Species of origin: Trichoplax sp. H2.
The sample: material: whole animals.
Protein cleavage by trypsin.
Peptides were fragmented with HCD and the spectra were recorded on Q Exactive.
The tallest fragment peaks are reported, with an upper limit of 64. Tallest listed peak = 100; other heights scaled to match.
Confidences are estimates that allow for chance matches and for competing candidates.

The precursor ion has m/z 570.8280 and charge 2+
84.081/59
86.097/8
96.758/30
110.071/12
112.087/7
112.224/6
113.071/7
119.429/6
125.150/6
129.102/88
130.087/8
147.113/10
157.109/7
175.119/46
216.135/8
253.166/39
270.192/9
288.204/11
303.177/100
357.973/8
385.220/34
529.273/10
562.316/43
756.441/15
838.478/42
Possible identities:
#1 LRDVKPEQR, 98%
Modified residues: none
Elemental formula: C48H85N17O15
Precursor error: +0.3 ppm
Backbone bonds with an ion: 5 of 8
Source protein: Pentatricopeptide repeat-containing protein-mitochondrial domain-containing protein (TRIADDRAFT_51543, B3RJP9)
Protein positions: 152-160
Precursor neutral mass: 1139.641 Da
Stretches of unproven order: L1-R2, V4-K5, P6-E7
Assigned peaks:
303.177	y2
84.081	imm. K-NH3
175.119	y1
562.316	prec-NH3^2
838.478	b7
253.166	b2-NH3
385.220	b3
756.441	y6
529.273	y4
270.192	b2
86.097	imm. L/I
112.087	imm. R-NH3
157.109	y1-H2O